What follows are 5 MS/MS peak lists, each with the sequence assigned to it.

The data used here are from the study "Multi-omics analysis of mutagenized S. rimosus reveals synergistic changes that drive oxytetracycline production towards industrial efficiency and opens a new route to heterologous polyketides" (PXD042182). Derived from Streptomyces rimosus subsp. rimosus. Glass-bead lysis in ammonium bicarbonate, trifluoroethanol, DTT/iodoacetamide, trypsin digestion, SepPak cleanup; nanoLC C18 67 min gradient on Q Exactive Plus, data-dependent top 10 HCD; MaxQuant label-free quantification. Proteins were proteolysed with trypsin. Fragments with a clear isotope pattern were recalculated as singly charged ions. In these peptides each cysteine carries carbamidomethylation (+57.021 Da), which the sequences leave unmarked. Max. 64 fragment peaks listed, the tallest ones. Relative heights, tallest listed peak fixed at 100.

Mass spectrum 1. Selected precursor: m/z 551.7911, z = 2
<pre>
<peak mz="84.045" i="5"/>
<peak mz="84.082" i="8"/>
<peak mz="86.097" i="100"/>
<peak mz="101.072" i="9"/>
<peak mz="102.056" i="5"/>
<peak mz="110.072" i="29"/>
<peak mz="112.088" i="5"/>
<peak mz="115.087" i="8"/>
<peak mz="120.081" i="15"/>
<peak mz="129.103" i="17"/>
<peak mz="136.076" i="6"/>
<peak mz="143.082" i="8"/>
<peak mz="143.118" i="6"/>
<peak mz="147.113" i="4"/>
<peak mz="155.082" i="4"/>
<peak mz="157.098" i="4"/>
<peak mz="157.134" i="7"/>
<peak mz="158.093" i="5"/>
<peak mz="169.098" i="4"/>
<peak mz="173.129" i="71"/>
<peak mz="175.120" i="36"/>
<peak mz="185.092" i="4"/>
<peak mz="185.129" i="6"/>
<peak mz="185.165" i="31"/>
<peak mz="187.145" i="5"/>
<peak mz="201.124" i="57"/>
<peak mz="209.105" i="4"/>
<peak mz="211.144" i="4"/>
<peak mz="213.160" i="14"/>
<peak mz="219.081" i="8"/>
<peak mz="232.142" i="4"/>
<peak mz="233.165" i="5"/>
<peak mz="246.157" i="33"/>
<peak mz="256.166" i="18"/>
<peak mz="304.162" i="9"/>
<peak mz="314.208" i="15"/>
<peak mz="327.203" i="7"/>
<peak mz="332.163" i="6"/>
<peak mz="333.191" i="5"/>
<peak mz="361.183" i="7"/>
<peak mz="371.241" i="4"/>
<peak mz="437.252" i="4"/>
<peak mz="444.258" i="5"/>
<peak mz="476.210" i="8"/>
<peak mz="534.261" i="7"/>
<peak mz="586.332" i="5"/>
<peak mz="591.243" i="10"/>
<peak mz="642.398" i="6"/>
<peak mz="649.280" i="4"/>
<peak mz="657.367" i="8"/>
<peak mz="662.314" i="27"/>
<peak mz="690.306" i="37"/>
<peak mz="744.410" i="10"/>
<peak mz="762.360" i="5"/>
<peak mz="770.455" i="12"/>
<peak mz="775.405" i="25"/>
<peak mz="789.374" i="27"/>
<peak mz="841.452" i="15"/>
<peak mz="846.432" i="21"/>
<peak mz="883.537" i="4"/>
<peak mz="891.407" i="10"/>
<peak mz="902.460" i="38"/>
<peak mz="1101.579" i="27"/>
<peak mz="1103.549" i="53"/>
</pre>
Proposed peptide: TVLVVDDDAR, 99%
Calculated monoisotopic mass: 1101.5666 Da
Source protein: histidine kinase (barA1, A0ABY3YRU7)
Observed mass: 1101.568 Da
What each peak is:
<pre>
<peak mz="84.045" i="5"/> <?>
<peak mz="84.082" i="8"/> <?>
<peak mz="86.097" i="100"/> <immonium L/I>
<peak mz="101.072" i="9"/> <?>
<peak mz="102.056" i="5"/> <?>
<peak mz="110.072" i="29"/> <?>
<peak mz="112.088" i="5"/> <immonium R-17>
<peak mz="115.087" i="8"/> <?>
<peak mz="120.081" i="15"/> <?>
<peak mz="129.103" i="17"/> <?>
<peak mz="136.076" i="6"/> <?>
<peak mz="143.082" i="8"/> <?>
<peak mz="143.118" i="6"/> <?>
<peak mz="147.113" i="4"/> <?>
<peak mz="155.082" i="4"/> <?>
<peak mz="157.098" i="4"/> <?>
<peak mz="157.134" i="7"/> <?>
<peak mz="158.093" i="5"/> <y1-17>
<peak mz="169.098" i="4"/> <?>
<peak mz="173.129" i="71"/> <a2>
<peak mz="175.120" i="36"/> <y1>
<peak mz="185.092" i="4"/> <?>
<peak mz="185.129" i="6"/> <?>
<peak mz="185.165" i="31"/> <internal VL-28>
<peak mz="187.145" i="5"/> <?>
<peak mz="201.124" i="57"/> <b2>
<peak mz="209.105" i="4"/> <?>
<peak mz="211.144" i="4"/> <?>
<peak mz="213.160" i="14"/> <internal VL>
<peak mz="219.081" i="8"/> <?>
<peak mz="232.142" i="4"/> <?>
<peak mz="233.165" i="5"/> <?>
<peak mz="246.157" i="33"/> <y2>
<peak mz="256.166" i="18"/> <?>
<peak mz="304.162" i="9"/> <?>
<peak mz="314.208" i="15"/> <b3>
<peak mz="327.203" i="7"/> <?>
<peak mz="332.163" i="6"/> <?>
<peak mz="333.191" i="5"/> <?>
<peak mz="361.183" i="7"/> <y3>
<peak mz="371.241" i="4"/> <?>
<peak mz="437.252" i="4"/> <?>
<peak mz="444.258" i="5"/> <?>
<peak mz="476.210" i="8"/> <y4>
<peak mz="534.261" i="7"/> <?>
<peak mz="586.332" i="5"/> <?>
<peak mz="591.243" i="10"/> <y5>
<peak mz="642.398" i="6"/> <?>
<peak mz="649.280" i="4"/> <?>
<peak mz="657.367" i="8"/> <?>
<peak mz="662.314" i="27"/> <?>
<peak mz="690.306" i="37"/> <y6>
<peak mz="744.410" i="10"/> <?>
<peak mz="762.360" i="5"/> <?>
<peak mz="770.455" i="12"/> <?>
<peak mz="775.405" i="25"/> <?>
<peak mz="789.374" i="27"/> <y7>
<peak mz="841.452" i="15"/> <?>
<peak mz="846.432" i="21"/> <?>
<peak mz="883.537" i="4"/> <?>
<peak mz="891.407" i="10"/> <?>
<peak mz="902.460" i="38"/> <y8>
<peak mz="1101.579" i="27"/> <?>
<peak mz="1103.549" i="53"/> <?>
</pre>

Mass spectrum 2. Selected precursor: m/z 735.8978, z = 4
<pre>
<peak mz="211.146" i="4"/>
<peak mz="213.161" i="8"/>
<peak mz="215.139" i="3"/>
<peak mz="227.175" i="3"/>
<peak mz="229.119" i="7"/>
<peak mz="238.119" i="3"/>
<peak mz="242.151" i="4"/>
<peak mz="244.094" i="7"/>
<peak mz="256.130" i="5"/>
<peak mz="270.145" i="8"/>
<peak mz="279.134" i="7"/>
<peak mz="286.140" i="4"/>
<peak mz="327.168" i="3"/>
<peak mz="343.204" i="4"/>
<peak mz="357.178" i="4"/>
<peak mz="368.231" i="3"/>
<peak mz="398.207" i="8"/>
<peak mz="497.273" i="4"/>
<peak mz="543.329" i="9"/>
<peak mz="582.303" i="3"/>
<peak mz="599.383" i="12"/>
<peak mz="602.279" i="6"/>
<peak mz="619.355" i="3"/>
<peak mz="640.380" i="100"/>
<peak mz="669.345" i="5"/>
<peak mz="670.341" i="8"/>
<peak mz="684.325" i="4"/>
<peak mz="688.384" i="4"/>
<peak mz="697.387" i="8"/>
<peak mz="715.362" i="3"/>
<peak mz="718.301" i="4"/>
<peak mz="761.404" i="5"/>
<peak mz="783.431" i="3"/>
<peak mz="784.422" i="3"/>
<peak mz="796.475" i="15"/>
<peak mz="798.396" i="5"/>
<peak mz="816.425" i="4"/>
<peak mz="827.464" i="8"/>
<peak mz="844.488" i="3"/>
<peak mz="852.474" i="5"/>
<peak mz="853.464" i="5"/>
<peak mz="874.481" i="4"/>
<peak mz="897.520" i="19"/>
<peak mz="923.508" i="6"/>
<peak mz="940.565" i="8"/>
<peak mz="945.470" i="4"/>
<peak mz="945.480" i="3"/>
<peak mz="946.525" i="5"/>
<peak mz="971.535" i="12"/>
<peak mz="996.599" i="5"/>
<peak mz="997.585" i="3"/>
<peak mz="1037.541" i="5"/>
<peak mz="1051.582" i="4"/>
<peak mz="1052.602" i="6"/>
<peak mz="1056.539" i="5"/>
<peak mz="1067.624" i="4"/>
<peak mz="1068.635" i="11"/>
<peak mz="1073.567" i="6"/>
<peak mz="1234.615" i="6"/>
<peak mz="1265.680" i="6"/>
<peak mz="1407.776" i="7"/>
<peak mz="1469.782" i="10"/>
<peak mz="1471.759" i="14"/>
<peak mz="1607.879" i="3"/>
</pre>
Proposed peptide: SSAQDLLTFAEALISPGTAAVTGVPSAPLR, 90%
Calculated monoisotopic mass: 2939.5604 Da
Source protein: D-alanyl-D-alanine-carboxypeptidase/endopeptidase AmpH (ampH2, A0ABY3ZBN5)
Observed mass: 2939.562 Da
What each peak is:
<pre>
<peak mz="211.146" i="4"/> <internal PL>
<peak mz="213.161" i="8"/> <?>
<peak mz="215.139" i="3"/> <internal LT>
<peak mz="227.175" i="3"/> <internal LL>
<peak mz="229.119" i="7"/> <internal DL>
<peak mz="238.119" i="3"/> <internal PGT-18>
<peak mz="242.151" i="4"/> <internal AAV>
<peak mz="244.094" i="7"/> <internal QD>
<peak mz="256.130" i="5"/> <internal PGT>
<peak mz="270.145" i="8"/> <?>
<peak mz="279.134" i="7"/> <?>
<peak mz="286.140" i="4"/> <?>
<peak mz="327.168" i="3"/> <internal PGTA>
<peak mz="343.204" i="4"/> <?>
<peak mz="357.178" i="4"/> <internal QDL>
<peak mz="368.231" i="3"/> <y3-17>
<peak mz="398.207" i="8"/> <internal PGTAA>
<peak mz="497.273" i="4"/> <internal PGTAAV>
<peak mz="543.329" i="9"/> <y5>
<peak mz="582.303" i="3"/> <?>
<peak mz="599.383" i="12"/> <?>
<peak mz="602.279" i="6"/> <b6>
<peak mz="619.355" i="3"/> <?>
<peak mz="640.380" i="100"/> <y6>
<peak mz="669.345" i="5"/> <?>
<peak mz="670.341" i="8"/> <?>
<peak mz="684.325" i="4"/> <?>
<peak mz="688.384" i="4"/> <y15-18^2>
<peak mz="697.387" i="8"/> <y15^2>
<peak mz="715.362" i="3"/> <b7>
<peak mz="718.301" i="4"/> <?>
<peak mz="761.404" i="5"/> <?>
<peak mz="783.431" i="3"/> <?>
<peak mz="784.422" i="3"/> <?>
<peak mz="796.475" i="15"/> <y8>
<peak mz="798.396" i="5"/> <b8-18>
<peak mz="816.425" i="4"/> <b8>
<peak mz="827.464" i="8"/> <?>
<peak mz="844.488" i="3"/> <?>
<peak mz="852.474" i="5"/> <?>
<peak mz="853.464" i="5"/> <?>
<peak mz="874.481" i="4"/> <?>
<peak mz="897.520" i="19"/> <y9>
<peak mz="923.508" i="6"/> <?>
<peak mz="940.565" i="8"/> <?>
<peak mz="945.470" i="4"/> <b9-18>
<peak mz="945.480" i="3"/> <?>
<peak mz="946.525" i="5"/> <?>
<peak mz="971.535" i="12"/> <?>
<peak mz="996.599" i="5"/> <y10>
<peak mz="997.585" i="3"/> <?>
<peak mz="1037.541" i="5"/> <?>
<peak mz="1051.582" i="4"/> <?>
<peak mz="1052.602" i="6"/> <?>
<peak mz="1056.539" i="5"/> <?>
<peak mz="1067.624" i="4"/> <y11>
<peak mz="1068.635" i="11"/> <?>
<peak mz="1073.567" i="6"/> <?>
<peak mz="1234.615" i="6"/> <b12>
<peak mz="1265.680" i="6"/> <?>
<peak mz="1407.776" i="7"/> <?>
<peak mz="1469.782" i="10"/> <?>
<peak mz="1471.759" i="14"/> <?>
<peak mz="1607.879" i="3"/> <?>
</pre>

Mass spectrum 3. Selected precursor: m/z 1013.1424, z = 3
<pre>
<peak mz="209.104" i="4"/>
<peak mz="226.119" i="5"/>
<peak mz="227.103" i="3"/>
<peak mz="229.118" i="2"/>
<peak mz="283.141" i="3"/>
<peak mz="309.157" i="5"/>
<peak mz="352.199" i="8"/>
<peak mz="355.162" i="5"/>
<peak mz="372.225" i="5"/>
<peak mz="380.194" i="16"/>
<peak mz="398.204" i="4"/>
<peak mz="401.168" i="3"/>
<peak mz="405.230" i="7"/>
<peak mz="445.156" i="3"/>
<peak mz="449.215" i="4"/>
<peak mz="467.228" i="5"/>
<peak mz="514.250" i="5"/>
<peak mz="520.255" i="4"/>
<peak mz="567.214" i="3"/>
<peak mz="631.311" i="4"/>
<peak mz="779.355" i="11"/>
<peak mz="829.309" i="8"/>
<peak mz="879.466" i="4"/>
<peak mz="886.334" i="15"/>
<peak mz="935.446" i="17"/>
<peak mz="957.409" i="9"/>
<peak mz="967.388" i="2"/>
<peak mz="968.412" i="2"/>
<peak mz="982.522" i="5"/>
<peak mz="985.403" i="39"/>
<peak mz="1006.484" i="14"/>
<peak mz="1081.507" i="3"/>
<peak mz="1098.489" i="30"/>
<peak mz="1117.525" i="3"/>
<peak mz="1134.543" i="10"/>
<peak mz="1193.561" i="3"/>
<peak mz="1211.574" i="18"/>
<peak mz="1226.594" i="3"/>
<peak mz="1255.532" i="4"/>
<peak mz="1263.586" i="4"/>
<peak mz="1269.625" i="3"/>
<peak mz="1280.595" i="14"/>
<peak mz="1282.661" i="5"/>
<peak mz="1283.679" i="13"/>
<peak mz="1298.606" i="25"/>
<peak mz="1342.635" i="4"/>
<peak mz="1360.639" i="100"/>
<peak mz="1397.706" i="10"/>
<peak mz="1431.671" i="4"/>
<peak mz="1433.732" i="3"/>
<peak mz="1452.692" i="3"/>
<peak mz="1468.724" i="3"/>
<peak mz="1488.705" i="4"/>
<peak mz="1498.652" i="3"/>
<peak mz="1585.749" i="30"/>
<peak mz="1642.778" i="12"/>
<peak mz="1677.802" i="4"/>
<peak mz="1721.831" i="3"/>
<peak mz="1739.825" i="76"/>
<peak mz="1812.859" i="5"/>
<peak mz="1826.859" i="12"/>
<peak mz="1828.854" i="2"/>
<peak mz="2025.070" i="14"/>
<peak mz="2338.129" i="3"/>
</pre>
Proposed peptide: HAQDDFDGVLLSPGPGAPEQAGVCVDMVR, 99%
Calculated monoisotopic mass: 3036.4070 Da
Source protein: Anthranilate synthase component 2 (trpG1, A0ABY3Z4C7)
Observed mass: 3036.405 Da
What each peak is:
<pre>
<peak mz="209.104" i="4"/> <b2>
<peak mz="226.119" i="5"/> <internal PGA>
<peak mz="227.103" i="3"/> <internal PE>
<peak mz="229.118" i="2"/> <?>
<peak mz="283.141" i="3"/> <internal GPGA>
<peak mz="309.157" i="5"/> <internal PGPG>
<peak mz="352.199" i="8"/> <?>
<peak mz="355.162" i="5"/> <internal PEQ>
<peak mz="372.225" i="5"/> <?>
<peak mz="380.194" i="16"/> <internal PGPGA>
<peak mz="398.204" i="4"/> <?>
<peak mz="401.168" i="3"/> <?>
<peak mz="405.230" i="7"/> <y3>
<peak mz="445.156" i="3"/> <?>
<peak mz="449.215" i="4"/> <?>
<peak mz="467.228" i="5"/> <?>
<peak mz="514.250" i="5"/> <?>
<peak mz="520.255" i="4"/> <y4>
<peak mz="567.214" i="3"/> <b5>
<peak mz="631.311" i="4"/> <?>
<peak mz="779.355" i="11"/> <y6>
<peak mz="829.309" i="8"/> <b7>
<peak mz="879.466" i="4"/> <?>
<peak mz="886.334" i="15"/> <b8>
<peak mz="935.446" i="17"/> <y8>
<peak mz="957.409" i="9"/> <a9>
<peak mz="967.388" i="2"/> <b9-18>
<peak mz="968.412" i="2"/> <?>
<peak mz="982.522" i="5"/> <?>
<peak mz="985.403" i="39"/> <b9>
<peak mz="1006.484" i="14"/> <y9>
<peak mz="1081.507" i="3"/> <?>
<peak mz="1098.489" i="30"/> <b10>
<peak mz="1117.525" i="3"/> <y10-17>
<peak mz="1134.543" i="10"/> <y10>
<peak mz="1193.561" i="3"/> <b11-18>
<peak mz="1211.574" i="18"/> <b11>
<peak mz="1226.594" i="3"/> <?>
<peak mz="1255.532" i="4"/> <?>
<peak mz="1263.586" i="4"/> <y11>
<peak mz="1269.625" i="3"/> <?>
<peak mz="1280.595" i="14"/> <b12-18>
<peak mz="1282.661" i="5"/> <?>
<peak mz="1283.679" i="13"/> <?>
<peak mz="1298.606" i="25"/> <b12>
<peak mz="1342.635" i="4"/> <y12-18>
<peak mz="1360.639" i="100"/> <y12>
<peak mz="1397.706" i="10"/> <?>
<peak mz="1431.671" i="4"/> <y13>
<peak mz="1433.732" i="3"/> <?>
<peak mz="1452.692" i="3"/> <b14>
<peak mz="1468.724" i="3"/> <?>
<peak mz="1488.705" i="4"/> <y14>
<peak mz="1498.652" i="3"/> <?>
<peak mz="1585.749" i="30"/> <y15>
<peak mz="1642.778" i="12"/> <y16>
<peak mz="1677.802" i="4"/> <b17>
<peak mz="1721.831" i="3"/> <?>
<peak mz="1739.825" i="76"/> <y17>
<peak mz="1812.859" i="5"/> <?>
<peak mz="1826.859" i="12"/> <y18>
<peak mz="1828.854" i="2"/> <?>
<peak mz="2025.070" i="14"/> <?>
<peak mz="2338.129" i="3"/> <?>
</pre>

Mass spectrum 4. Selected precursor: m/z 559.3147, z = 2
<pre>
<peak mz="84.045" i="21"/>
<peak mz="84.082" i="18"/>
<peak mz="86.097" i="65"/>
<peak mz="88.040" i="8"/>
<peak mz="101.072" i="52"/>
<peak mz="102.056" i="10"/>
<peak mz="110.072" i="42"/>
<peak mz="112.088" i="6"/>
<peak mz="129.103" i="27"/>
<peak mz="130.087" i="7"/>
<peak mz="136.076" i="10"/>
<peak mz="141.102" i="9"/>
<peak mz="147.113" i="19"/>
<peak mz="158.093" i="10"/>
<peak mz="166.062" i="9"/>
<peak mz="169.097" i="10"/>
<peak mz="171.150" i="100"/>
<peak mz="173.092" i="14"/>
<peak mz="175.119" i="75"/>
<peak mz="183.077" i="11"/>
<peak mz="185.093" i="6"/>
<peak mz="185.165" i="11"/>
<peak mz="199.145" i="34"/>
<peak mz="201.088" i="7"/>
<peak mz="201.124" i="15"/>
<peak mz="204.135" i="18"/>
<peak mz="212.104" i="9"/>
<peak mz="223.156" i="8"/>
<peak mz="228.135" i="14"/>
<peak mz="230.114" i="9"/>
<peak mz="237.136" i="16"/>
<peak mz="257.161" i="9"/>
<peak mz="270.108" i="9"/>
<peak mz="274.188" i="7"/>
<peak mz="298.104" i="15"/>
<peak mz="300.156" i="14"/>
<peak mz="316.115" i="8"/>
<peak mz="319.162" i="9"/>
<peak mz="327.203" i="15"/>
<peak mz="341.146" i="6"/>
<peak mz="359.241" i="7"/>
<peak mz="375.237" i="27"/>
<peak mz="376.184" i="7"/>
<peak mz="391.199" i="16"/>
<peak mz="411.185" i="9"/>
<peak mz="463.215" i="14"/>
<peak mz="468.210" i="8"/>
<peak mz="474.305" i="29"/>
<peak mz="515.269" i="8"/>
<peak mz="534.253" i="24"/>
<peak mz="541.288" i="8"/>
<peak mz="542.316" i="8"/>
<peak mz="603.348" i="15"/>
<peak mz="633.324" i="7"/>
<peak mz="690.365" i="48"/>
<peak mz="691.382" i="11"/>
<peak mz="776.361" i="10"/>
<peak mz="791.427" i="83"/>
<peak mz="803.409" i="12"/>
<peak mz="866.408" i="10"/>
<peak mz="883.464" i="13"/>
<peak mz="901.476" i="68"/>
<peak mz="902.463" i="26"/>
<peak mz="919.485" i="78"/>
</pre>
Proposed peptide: VVQTSEVTVR, 99%
Calculated monoisotopic mass: 1116.6139 Da
Source protein: HTH-type transcriptional repressor GlcR (glcR, A0ABY3YZD9)
Observed mass: 1116.615 Da
What each peak is:
<pre>
<peak mz="84.045" i="21"/> <immonium E-18>
<peak mz="84.082" i="18"/> <?>
<peak mz="86.097" i="65"/> <?>
<peak mz="88.040" i="8"/> <?>
<peak mz="101.072" i="52"/> <immonium Q>
<peak mz="102.056" i="10"/> <immonium E>
<peak mz="110.072" i="42"/> <?>
<peak mz="112.088" i="6"/> <immonium R-17>
<peak mz="129.103" i="27"/> <?>
<peak mz="130.087" i="7"/> <?>
<peak mz="136.076" i="10"/> <?>
<peak mz="141.102" i="9"/> <?>
<peak mz="147.113" i="19"/> <?>
<peak mz="158.093" i="10"/> <y1-17>
<peak mz="166.062" i="9"/> <?>
<peak mz="169.097" i="10"/> <?>
<peak mz="171.150" i="100"/> <a2>
<peak mz="173.092" i="14"/> <?>
<peak mz="175.119" i="75"/> <y1>
<peak mz="183.077" i="11"/> <?>
<peak mz="185.093" i="6"/> <?>
<peak mz="185.165" i="11"/> <?>
<peak mz="199.145" i="34"/> <b2>
<peak mz="201.088" i="7"/> <?>
<peak mz="201.124" i="15"/> <internal VT>
<peak mz="204.135" i="18"/> <?>
<peak mz="212.104" i="9"/> <internal QT-18>
<peak mz="223.156" i="8"/> <?>
<peak mz="228.135" i="14"/> <internal VQ>
<peak mz="230.114" i="9"/> <internal QT>
<peak mz="237.136" i="16"/> <?>
<peak mz="257.161" i="9"/> <y2-17>
<peak mz="270.108" i="9"/> <?>
<peak mz="274.188" i="7"/> <y2>
<peak mz="298.104" i="15"/> <?>
<peak mz="300.156" i="14"/> <?>
<peak mz="316.115" i="8"/> <?>
<peak mz="319.162" i="9"/> <?>
<peak mz="327.203" i="15"/> <b3>
<peak mz="341.146" i="6"/> <?>
<peak mz="359.241" i="7"/> <?>
<peak mz="375.237" i="27"/> <y3>
<peak mz="376.184" i="7"/> <?>
<peak mz="391.199" i="16"/> <?>
<peak mz="411.185" i="9"/> <?>
<peak mz="463.215" i="14"/> <?>
<peak mz="468.210" i="8"/> <?>
<peak mz="474.305" i="29"/> <y4>
<peak mz="515.269" i="8"/> <?>
<peak mz="534.253" i="24"/> <?>
<peak mz="541.288" i="8"/> <?>
<peak mz="542.316" i="8"/> <?>
<peak mz="603.348" i="15"/> <y5>
<peak mz="633.324" i="7"/> <?>
<peak mz="690.365" i="48"/> <?>
<peak mz="691.382" i="11"/> <?>
<peak mz="776.361" i="10"/> <?>
<peak mz="791.427" i="83"/> <y7>
<peak mz="803.409" i="12"/> <?>
<peak mz="866.408" i="10"/> <?>
<peak mz="883.464" i="13"/> <?>
<peak mz="901.476" i="68"/> <y8-18>
<peak mz="902.463" i="26"/> <y8-17>
<peak mz="919.485" i="78"/> <y8>
</pre>

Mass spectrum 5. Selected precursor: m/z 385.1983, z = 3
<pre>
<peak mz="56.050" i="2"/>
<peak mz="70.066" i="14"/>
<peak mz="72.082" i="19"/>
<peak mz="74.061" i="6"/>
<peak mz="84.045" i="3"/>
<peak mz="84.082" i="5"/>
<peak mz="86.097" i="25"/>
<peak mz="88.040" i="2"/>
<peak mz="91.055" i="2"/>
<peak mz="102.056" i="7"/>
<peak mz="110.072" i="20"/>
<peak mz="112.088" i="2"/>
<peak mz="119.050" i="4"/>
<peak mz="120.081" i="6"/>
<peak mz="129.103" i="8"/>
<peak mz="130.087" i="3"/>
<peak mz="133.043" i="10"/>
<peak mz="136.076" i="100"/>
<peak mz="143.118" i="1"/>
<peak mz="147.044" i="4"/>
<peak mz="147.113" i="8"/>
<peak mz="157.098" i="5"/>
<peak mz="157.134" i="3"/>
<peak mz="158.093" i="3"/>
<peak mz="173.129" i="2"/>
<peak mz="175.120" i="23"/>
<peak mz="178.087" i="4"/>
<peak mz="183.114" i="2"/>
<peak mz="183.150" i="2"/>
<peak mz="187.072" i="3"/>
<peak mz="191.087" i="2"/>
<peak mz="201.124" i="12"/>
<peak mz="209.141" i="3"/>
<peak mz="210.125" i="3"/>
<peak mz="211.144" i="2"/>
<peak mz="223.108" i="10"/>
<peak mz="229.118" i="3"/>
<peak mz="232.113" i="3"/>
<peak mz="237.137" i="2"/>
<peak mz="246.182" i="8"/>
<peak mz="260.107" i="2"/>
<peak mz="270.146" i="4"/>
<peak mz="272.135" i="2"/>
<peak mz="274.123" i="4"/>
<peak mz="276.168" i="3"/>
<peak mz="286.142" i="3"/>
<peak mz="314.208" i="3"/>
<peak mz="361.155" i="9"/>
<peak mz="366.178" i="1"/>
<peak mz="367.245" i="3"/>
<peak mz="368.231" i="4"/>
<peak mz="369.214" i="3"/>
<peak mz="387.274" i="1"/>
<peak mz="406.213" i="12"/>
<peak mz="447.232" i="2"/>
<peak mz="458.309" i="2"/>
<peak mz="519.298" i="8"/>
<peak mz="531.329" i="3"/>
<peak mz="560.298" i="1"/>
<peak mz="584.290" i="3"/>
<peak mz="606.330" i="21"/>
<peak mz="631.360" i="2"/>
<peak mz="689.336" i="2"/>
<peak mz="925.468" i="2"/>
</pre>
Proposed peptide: DLHVEFHTR, 98%
Calculated monoisotopic mass: 1152.5676 Da
Source protein: Oligopeptide transport ATP-binding protein OppD (oppD5, A0ABY3YYY8)
Observed mass: 1152.573 Da
What each peak is:
<pre>
<peak mz="56.050" i="2"/> <?>
<peak mz="70.066" i="14"/> <?>
<peak mz="72.082" i="19"/> <immonium V>
<peak mz="74.061" i="6"/> <immonium T>
<peak mz="84.045" i="3"/> <immonium E-18>
<peak mz="84.082" i="5"/> <?>
<peak mz="86.097" i="25"/> <immonium L/I>
<peak mz="88.040" i="2"/> <a1>
<peak mz="91.055" i="2"/> <?>
<peak mz="102.056" i="7"/> <immonium E>
<peak mz="110.072" i="20"/> <immonium H>
<peak mz="112.088" i="2"/> <immonium R-17>
<peak mz="119.050" i="4"/> <?>
<peak mz="120.081" i="6"/> <immonium F>
<peak mz="129.103" i="8"/> <?>
<peak mz="130.087" i="3"/> <?>
<peak mz="133.043" i="10"/> <?>
<peak mz="136.076" i="100"/> <?>
<peak mz="143.118" i="1"/> <?>
<peak mz="147.044" i="4"/> <?>
<peak mz="147.113" i="8"/> <?>
<peak mz="157.098" i="5"/> <?>
<peak mz="157.134" i="3"/> <?>
<peak mz="158.093" i="3"/> <y1-17>
<peak mz="173.129" i="2"/> <?>
<peak mz="175.120" i="23"/> <y1>
<peak mz="178.087" i="4"/> <?>
<peak mz="183.114" i="2"/> <?>
<peak mz="183.150" i="2"/> <?>
<peak mz="187.072" i="3"/> <?>
<peak mz="191.087" i="2"/> <?>
<peak mz="201.124" i="12"/> <a2>
<peak mz="209.141" i="3"/> <?>
<peak mz="210.125" i="3"/> <?>
<peak mz="211.144" i="2"/> <?>
<peak mz="223.108" i="10"/> <?>
<peak mz="229.118" i="3"/> <b2>
<peak mz="232.113" i="3"/> <?>
<peak mz="237.137" i="2"/> <?>
<peak mz="246.182" i="8"/> <?>
<peak mz="260.107" i="2"/> <?>
<peak mz="270.146" i="4"/> <?>
<peak mz="272.135" i="2"/> <y4-17^2>
<peak mz="274.123" i="4"/> <?>
<peak mz="276.168" i="3"/> <y2>
<peak mz="286.142" i="3"/> <?>
<peak mz="314.208" i="3"/> <?>
<peak mz="361.155" i="9"/> <?>
<peak mz="366.178" i="1"/> <b3>
<peak mz="367.245" i="3"/> <?>
<peak mz="368.231" i="4"/> <?>
<peak mz="369.214" i="3"/> <?>
<peak mz="387.274" i="1"/> <?>
<peak mz="406.213" i="12"/> <?>
<peak mz="447.232" i="2"/> <b4-18>
<peak mz="458.309" i="2"/> <?>
<peak mz="519.298" i="8"/> <?>
<peak mz="531.329" i="3"/> <?>
<peak mz="560.298" i="1"/> <y4>
<peak mz="584.290" i="3"/> <?>
<peak mz="606.330" i="21"/> <?>
<peak mz="631.360" i="2"/> <?>
<peak mz="689.336" i="2"/> <y5>
<peak mz="925.468" i="2"/> <y7>
</pre>